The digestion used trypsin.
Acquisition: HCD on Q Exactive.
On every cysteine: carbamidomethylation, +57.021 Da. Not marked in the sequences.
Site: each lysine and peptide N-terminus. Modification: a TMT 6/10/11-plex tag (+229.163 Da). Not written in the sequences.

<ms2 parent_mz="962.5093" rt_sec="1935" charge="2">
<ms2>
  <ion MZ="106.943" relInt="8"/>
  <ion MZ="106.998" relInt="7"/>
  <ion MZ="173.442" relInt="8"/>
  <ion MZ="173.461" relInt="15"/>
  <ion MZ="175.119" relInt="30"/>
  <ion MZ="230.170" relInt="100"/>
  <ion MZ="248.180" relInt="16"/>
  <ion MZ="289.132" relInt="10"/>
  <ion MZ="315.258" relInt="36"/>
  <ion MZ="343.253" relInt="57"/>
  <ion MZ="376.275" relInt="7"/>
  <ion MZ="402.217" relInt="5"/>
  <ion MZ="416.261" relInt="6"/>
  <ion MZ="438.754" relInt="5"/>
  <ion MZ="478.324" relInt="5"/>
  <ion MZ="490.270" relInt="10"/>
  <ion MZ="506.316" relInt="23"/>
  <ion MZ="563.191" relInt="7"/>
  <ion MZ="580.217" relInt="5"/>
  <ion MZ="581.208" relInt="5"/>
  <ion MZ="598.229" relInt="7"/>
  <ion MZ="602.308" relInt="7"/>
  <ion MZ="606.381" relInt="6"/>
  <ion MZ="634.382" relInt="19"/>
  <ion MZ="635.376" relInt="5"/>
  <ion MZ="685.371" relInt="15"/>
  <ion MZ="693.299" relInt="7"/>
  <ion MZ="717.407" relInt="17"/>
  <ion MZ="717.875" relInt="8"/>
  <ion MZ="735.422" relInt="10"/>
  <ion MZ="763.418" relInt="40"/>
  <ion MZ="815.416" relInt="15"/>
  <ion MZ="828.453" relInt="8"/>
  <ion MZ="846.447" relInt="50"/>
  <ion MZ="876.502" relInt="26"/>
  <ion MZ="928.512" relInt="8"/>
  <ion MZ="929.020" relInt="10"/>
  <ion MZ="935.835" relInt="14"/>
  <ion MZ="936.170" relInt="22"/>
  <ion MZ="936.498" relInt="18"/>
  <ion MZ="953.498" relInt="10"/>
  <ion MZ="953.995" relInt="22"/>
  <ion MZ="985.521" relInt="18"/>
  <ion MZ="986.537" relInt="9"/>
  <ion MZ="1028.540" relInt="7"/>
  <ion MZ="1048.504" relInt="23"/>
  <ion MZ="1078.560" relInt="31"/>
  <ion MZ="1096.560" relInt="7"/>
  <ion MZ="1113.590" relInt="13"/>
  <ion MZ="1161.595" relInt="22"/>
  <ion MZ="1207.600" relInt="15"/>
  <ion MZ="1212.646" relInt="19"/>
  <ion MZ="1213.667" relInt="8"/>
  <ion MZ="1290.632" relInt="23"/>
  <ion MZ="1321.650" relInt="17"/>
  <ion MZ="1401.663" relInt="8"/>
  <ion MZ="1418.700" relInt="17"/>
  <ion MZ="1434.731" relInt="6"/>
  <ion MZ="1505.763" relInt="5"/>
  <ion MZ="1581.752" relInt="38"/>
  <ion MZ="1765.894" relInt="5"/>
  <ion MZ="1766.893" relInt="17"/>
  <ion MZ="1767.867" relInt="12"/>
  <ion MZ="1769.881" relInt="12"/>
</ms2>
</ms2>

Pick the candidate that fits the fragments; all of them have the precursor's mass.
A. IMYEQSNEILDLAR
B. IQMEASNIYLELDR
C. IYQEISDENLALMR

Choice C, IYQEISDENLALMR. Looking at matched b and y ions, we get 3 for A, 3 for B and 18 for C.

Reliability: almost certain
Peaks accounted for: 175.119 -> y1+ | 230.170 -> intact tag | 289.132 -> y2-NH3+ | 315.258 -> a1+ | 343.253 -> b1+ | 402.217 -> y3-NH3+ | 478.324 -> a2+ | 506.316 -> b2+ | 606.381 -> a3+ | 634.382 -> b3+ | 717.407 -> y6+ | 735.422 -> a4+ | 763.418 -> b4+ | 846.447 -> y7+ | 876.502 -> b5+ | 953.498 -> p-H2O++ | 953.995 -> p-NH3++ | 1048.504 -> y9+ | 1078.560 -> b7+ | 1161.595 -> y10+ | 1207.600 -> b8+ | 1290.632 -> y11+ | 1321.650 -> b9+ | 1401.663 -> y12-NH3+ | 1418.700 -> y12+ | 1434.731 -> b10+ | 1505.763 -> b11+ | 1581.752 -> y13+